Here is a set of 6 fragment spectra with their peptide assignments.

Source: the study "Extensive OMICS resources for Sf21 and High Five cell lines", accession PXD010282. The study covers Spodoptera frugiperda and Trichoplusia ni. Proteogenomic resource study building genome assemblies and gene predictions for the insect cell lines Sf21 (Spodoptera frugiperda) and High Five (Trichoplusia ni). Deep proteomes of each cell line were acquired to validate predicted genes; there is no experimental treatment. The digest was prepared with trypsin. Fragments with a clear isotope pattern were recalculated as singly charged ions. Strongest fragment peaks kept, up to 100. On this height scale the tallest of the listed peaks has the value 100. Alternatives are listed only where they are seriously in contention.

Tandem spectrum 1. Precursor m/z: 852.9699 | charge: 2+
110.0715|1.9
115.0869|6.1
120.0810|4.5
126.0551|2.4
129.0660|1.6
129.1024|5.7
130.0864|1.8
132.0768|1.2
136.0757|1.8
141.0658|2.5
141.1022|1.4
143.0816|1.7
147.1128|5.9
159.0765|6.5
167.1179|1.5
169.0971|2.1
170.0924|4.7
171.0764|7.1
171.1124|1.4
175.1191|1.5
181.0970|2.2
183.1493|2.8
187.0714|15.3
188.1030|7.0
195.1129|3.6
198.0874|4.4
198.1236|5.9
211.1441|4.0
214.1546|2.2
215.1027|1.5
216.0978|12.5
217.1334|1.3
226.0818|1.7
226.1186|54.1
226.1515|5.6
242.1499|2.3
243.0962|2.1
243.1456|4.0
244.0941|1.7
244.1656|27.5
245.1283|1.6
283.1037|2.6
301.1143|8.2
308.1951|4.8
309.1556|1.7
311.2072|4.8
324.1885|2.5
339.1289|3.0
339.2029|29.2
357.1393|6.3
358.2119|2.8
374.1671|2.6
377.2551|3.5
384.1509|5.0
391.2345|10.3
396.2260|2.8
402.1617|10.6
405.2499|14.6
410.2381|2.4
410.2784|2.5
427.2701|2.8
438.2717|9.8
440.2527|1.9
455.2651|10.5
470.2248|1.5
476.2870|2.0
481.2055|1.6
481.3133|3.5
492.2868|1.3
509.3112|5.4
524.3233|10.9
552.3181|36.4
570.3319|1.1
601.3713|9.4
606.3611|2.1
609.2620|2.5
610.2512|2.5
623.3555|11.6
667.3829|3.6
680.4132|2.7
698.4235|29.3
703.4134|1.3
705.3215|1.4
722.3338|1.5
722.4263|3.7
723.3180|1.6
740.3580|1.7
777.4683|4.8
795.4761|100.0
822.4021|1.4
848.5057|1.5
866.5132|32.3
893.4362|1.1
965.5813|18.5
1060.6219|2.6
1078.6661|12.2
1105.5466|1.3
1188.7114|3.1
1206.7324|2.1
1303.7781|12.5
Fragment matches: y1 = 147.11; y2 = 244.17; y3 = 391.23; y5 = 601.37; y6 = 698.42; y7 = 795.48; y8 = 866.51; y9 = 965.58; y10 = 1078.67; y11 = 1206.73; y12 = 1303.78; b2 = 187.07; b3 = 301.11; b4 = 402.16; b7 = 740.36; y1-18 = 129.10; y1-17 = 130.09; b3-18 = 283.10; b4-18 = 384.15; b5-18 = 481.21; b6-18 = 609.26; b6-17 = 610.25; b8-17 = 822.40; b9-17 = 893.44; a2 = 159.08; a4 = 374.17; int(AP-28) = 141.10; int(PP-28) = 167.12; int(AP) = 169.10; int(VA) = 171.11; int(PL-28) = 183.15; int(NT-28) = 188.10; int(PP) = 195.11; int(NT-18) = 198.09; int(PQ-28) = 198.12; int(PL) = 211.14; int(QI-28) = 214.15; int(NT) = 216.10; int(FP-28) = 217.13; int(EN-18) = 226.08; int(PQ) = 226.12; int(QI) = 242.15; int(EN) = 244.09; int(FP) = 245.13; int(PPL) = 308.20; int(PQI) = 339.20; int(PLF) = 358.21; int(PPPL) = 405.25; int(PQIV) = 438.27; int(TPQI) = 440.25; int(PPLF) = 455.27; int(PQIVA) = 509.31; int(PPPLF) = 552.32; int(PQIVAP) = 606.36; immonium F = 120.08
Match: GENTPQIVAPPPLFPK, probability 0.99
Modified residues: none | Molecular formula: C80H125N19O22 | Calculated monoisotopic mass: 1703.9247 Da | Precursor mass error: +0.3 ppm | Bonds covered: 13 of 15 | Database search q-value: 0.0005 | Protein's organism: Spodoptera frugiperda

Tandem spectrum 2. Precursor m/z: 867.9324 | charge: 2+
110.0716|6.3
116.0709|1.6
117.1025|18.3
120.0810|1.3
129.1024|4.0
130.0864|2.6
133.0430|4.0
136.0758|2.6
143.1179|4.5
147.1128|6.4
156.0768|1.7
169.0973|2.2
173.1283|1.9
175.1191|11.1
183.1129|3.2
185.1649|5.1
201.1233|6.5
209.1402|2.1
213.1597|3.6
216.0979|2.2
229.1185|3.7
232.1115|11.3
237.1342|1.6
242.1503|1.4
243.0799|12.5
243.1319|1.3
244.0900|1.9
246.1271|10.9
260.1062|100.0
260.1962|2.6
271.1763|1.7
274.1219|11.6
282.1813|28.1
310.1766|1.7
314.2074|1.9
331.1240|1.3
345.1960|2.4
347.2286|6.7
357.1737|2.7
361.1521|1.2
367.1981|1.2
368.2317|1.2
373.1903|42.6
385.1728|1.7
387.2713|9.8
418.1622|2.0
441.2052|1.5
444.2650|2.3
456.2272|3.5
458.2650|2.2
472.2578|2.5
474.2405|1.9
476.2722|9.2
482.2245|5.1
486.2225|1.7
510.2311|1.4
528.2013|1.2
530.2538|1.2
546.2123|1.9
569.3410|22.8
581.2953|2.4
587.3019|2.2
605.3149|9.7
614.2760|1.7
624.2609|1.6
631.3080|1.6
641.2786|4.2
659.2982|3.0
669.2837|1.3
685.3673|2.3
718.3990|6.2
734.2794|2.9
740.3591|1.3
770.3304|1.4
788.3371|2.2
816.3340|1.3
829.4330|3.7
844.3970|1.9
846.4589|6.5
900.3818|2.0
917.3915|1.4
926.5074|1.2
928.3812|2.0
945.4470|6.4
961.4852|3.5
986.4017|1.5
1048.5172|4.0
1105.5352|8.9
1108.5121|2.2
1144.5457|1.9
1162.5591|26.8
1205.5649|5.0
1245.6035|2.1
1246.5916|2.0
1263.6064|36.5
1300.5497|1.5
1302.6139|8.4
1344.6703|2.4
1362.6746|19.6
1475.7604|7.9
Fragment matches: y1 = 147.11; y2 = 260.20; y3 = 347.23; y4 = 476.27; y5 = 605.31; y6 = 718.40; y7 = 846.46; y8 = 961.49; y9 = 1048.52; y10 = 1105.54; y11 = 1162.56; y12 = 1263.61; y13 = 1362.67; y14 = 1475.76; b2 = 260.11; b3 = 373.19; b4 = 472.26; y1-18 = 129.10; y1-17 = 130.09; y4-18 = 458.27; y5-18 = 587.30; y7-17 = 829.43; y11-18 = 1144.55; y12-18 = 1245.60; y13-18 = 1344.67; a2 = 232.11; a3 = 345.20; a4 = 444.27; int(VT-28) = 173.13; int(VT-18) = 183.11; int(IV-28) = 185.16; int(VT) = 201.12; int(IV) = 213.16; int(TGG) = 216.10; int(QL) = 242.15; int(LE) = 243.13; int(C[+57.0215]I-28) = 246.13; int(C[+57.0215]I) = 274.12; int(IVT) = 314.21; int(SDQ) = 331.12; int(C[+57.0215]IVT) = 474.24; int(DQLE) = 486.22; immonium C(cam) = 133.04
Match: VC[+57.0215]IVTGGSDQLEESLK, probability 0.99
Modified residues: carbamidomethylation on C2 | Molecular formula: C72H123N19O28S | Calculated monoisotopic mass: 1733.8506 Da | Precursor mass error: -0.2 ppm | Bonds covered: 14 of 15 | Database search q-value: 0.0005

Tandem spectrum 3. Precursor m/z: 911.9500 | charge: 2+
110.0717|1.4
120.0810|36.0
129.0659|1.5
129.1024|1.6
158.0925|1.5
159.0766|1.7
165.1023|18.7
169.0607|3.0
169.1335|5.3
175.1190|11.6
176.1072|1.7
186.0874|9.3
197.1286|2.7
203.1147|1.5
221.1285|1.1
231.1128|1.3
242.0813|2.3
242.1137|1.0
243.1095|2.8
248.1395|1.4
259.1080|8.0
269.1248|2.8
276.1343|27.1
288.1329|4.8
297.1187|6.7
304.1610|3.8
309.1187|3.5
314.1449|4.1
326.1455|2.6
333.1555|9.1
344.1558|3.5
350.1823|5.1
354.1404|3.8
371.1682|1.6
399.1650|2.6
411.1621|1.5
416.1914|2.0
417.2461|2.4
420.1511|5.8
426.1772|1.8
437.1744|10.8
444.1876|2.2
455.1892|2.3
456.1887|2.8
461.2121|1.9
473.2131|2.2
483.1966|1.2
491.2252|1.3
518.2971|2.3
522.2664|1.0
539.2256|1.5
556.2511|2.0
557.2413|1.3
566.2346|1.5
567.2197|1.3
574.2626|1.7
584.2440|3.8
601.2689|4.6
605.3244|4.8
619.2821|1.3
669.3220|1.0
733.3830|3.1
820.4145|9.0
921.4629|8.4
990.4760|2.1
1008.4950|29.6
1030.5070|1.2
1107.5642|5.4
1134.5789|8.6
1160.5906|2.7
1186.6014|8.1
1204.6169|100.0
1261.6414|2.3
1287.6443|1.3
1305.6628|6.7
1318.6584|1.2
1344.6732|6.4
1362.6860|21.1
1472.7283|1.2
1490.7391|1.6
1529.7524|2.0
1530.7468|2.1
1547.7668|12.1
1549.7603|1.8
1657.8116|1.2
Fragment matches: y1 = 175.12; y2 = 304.16; y3 = 417.25; y4 = 518.30; y5 = 605.32; y6 = 733.38; y7 = 820.41; y8 = 921.46; y9 = 1008.50; y10 = 1107.56; y11 = 1204.62; y12 = 1305.66; y13 = 1362.69; y14 = 1490.74; y15 = 1547.77; b2 = 276.13; b3 = 333.16; b4 = 461.21; b6 = 619.28; y1-17 = 158.09; y9-18 = 990.48; y11-18 = 1186.60; y12-18 = 1287.64; y13-18 = 1344.67; y14-18 = 1472.73; y15-18 = 1529.75; y15-17 = 1530.75; y16-18 = 1657.81; b2-17 = 259.11; b4-17 = 444.19; b6-18 = 601.27; a2 = 248.14; int(GT) = 159.08; int(PV-28) = 169.13; int(QG) = 186.09; int(PV) = 197.13; int(GQG) = 243.11; int(QGQ) = 314.14; int(GQGT) = 344.16; int(QGQG) = 371.17; immonium F = 120.08
Match: FQGQGTPVSTSQSTLER, probability 0.99
Modified residues: none | Molecular formula: C76H123N23O29 | Calculated monoisotopic mass: 1821.8857 Da | Precursor mass error: -0.1 ppm | Bonds covered: 15 of 16 | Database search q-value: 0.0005

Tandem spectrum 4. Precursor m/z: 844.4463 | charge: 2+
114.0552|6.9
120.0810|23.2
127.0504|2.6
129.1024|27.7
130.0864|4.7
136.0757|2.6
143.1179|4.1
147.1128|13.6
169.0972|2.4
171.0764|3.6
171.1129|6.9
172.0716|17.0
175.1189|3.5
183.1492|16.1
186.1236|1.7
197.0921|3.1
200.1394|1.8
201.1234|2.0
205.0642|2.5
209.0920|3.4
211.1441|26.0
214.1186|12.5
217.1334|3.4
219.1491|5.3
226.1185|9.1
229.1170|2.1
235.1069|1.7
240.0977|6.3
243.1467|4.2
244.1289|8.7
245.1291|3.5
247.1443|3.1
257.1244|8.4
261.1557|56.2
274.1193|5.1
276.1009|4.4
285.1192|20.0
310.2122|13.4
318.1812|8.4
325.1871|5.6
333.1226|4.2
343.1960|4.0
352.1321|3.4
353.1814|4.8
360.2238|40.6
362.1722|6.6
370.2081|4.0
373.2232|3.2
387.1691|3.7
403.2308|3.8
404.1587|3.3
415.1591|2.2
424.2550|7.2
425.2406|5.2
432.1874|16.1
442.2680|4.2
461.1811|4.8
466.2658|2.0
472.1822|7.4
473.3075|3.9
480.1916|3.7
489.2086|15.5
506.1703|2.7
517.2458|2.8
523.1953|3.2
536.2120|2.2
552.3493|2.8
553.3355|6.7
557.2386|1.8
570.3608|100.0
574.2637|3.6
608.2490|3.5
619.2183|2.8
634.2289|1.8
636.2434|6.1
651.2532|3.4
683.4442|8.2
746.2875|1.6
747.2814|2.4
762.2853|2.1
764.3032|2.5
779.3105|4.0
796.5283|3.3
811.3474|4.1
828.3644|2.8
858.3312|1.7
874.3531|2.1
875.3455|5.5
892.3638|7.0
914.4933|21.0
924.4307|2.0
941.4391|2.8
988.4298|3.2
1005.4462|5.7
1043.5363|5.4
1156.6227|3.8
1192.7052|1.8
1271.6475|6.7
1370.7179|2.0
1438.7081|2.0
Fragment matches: y1 = 147.11; y2 = 261.16; y3 = 360.22; y4 = 473.31; y5 = 570.36; y6 = 683.44; y7 = 796.53; b1 = 114.06; b2 = 171.08; b3 = 285.12; b4 = 432.19; b5 = 489.21; b6 = 636.24; b7 = 764.30; b8 = 892.36; b9 = 1005.45; y1-18 = 129.10; y1-17 = 130.09; y2-18 = 243.15; y2-17 = 244.13; y3-17 = 343.20; y5-17 = 553.34; y11-64 = 1192.71; b4-17 = 415.16; b5-17 = 472.18; b6-17 = 619.22; b7-18 = 746.29; b7-17 = 747.28; b8-64 = 828.36; b8-18 = 874.35; a3 = 257.12; a6 = 608.25; int(GN) = 172.07; int(IP-28) = 183.15; int(VN-28) = 186.12; int(GM[+15.9949]) = 205.06; int(IP) = 211.14; int(VN) = 214.12; int(M[+15.9949]Q) = 276.10; int(PIV) = 310.21; int(GM[+15.9949]Q) = 333.12; int(FGM[+15.9949]) = 352.13; int(QQL) = 370.21; int(M[+15.9949]QQ) = 404.16; int(PIVN) = 424.26; int(GM[+15.9949]QQ) = 461.18; int(FGM[+15.9949]Q) = 480.19; int(M[+15.9949]QQL) = 517.25; immonium F = 120.08
Match: [+42.0106]-AGNFGM[+15.9949]QQLIPIVNK, probability 0.99
Modified residues: acetylation on the N-terminus and oxidation on M6 | Molecular formula: C75H122N20O22S | Calculated monoisotopic mass: 1686.8763 Da | Precursor mass error: +1.0 ppm | Bonds covered: 14 of 14 | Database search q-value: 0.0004

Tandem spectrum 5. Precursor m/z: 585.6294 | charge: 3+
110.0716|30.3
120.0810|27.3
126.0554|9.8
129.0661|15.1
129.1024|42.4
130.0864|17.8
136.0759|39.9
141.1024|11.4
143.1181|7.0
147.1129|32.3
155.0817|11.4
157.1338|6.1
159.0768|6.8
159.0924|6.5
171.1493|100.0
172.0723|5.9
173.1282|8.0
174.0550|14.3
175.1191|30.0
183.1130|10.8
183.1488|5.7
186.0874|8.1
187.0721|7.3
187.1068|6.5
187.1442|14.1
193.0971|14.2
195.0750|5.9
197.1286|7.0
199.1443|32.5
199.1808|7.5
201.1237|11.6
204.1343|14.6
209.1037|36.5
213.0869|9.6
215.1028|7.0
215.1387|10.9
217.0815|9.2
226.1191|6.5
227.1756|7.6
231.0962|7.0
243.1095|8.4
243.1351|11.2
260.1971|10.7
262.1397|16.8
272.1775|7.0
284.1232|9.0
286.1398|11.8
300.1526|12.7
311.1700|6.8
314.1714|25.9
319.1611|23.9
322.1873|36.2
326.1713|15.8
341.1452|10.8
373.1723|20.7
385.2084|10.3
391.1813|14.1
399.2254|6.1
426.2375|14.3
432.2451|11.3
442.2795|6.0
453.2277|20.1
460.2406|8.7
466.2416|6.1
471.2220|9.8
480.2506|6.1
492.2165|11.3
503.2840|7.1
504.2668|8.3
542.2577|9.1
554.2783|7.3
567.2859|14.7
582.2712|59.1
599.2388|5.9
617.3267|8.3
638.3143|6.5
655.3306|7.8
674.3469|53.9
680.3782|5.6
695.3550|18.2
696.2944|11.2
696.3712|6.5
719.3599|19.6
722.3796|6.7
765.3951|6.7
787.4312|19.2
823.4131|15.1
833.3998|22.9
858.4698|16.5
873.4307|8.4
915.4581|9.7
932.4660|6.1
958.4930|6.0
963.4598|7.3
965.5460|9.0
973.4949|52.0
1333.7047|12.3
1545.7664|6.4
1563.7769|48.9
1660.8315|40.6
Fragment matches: y1 = 147.11; y2 = 262.14; y3 = 391.18; y4 = 504.27; y7 = 719.36; y8 = 833.40; y9 = 932.47; b2 = 209.10; b3 = 322.19; b4 = 453.23; b5 = 582.27; b6 = 695.36; b7 = 823.41; y1-18 = 129.10; y1-17 = 130.09; y3-18 = 373.17; a5 = 554.28; immonium H = 110.07
Match: AHIMEIQVNGGTIEDK, probability 0.99
Modified residues: none | Molecular formula: C74H123N21O26S | Calculated monoisotopic mass: 1753.8669 Da | Precursor mass error: -0.3 ppm | Bonds covered: 12 of 15 | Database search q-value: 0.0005

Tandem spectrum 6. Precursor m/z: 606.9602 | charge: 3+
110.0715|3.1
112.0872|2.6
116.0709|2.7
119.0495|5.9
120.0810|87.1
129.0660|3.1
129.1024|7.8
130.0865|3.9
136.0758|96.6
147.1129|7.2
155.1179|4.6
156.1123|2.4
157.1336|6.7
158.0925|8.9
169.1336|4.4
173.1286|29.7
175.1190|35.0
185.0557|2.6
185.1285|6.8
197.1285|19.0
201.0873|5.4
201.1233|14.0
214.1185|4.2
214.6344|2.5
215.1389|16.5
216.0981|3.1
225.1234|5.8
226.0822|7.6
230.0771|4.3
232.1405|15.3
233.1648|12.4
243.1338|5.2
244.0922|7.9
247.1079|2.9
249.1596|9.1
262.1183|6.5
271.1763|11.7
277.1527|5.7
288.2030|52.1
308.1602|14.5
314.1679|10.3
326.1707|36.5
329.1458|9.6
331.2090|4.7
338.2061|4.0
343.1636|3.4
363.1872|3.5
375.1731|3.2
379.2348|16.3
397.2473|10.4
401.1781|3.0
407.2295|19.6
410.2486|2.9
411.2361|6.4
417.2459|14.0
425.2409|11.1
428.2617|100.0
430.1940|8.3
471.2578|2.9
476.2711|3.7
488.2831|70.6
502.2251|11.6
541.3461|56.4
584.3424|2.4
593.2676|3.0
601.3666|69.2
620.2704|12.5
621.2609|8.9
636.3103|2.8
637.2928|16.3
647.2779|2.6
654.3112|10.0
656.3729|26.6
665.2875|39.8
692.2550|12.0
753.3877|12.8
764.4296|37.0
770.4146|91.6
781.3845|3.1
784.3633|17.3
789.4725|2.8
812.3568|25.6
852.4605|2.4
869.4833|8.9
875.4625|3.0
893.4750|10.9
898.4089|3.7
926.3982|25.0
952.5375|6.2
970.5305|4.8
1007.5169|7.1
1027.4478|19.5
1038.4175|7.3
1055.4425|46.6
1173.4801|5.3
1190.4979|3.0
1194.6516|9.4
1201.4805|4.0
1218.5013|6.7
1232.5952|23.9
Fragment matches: y1 = 175.12; y2 = 288.20; y3 = 417.25; y4 = 488.28; y5 = 601.37; y6 = 764.43; y7 = 893.48; y8 = 1007.52; b3 = 401.18; b4 = 502.23; b5 = 665.29; b6 = 812.36; b7 = 926.40; b8 = 1055.44; b9 = 1218.50; y1-17 = 158.09; y2-17 = 271.18; y4-17 = 471.26; y5-17 = 584.34; y7-18 = 875.46; b5-18 = 647.28; b8-17 = 1038.42; b9-17 = 1201.48; a5 = 637.29; a6 = 784.36; a7 = 898.41; a8 = 1027.45; int(LA-28) = 157.13; int(LA) = 185.13; int(AE) = 201.09; int(EL-28) = 215.14; int(NE-28) = 216.10; int(EL-18) = 225.12; int(NE-18) = 226.08; int(EL) = 243.13; int(NE) = 244.09; int(YL-28) = 249.16; int(FN) = 262.12; int(YL) = 277.15; immonium R-17 = 112.09; immonium F = 120.08; immonium Y = 136.08
Match: DRETYFNEYLAELR, probability 0.99
Modified residues: none | Molecular formula: C81H119N21O27 | Calculated monoisotopic mass: 1817.8584 Da | Precursor mass error: +0.2 ppm | Bonds covered: 11 of 13 | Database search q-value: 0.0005 | Protein's organism: Spodoptera frugiperda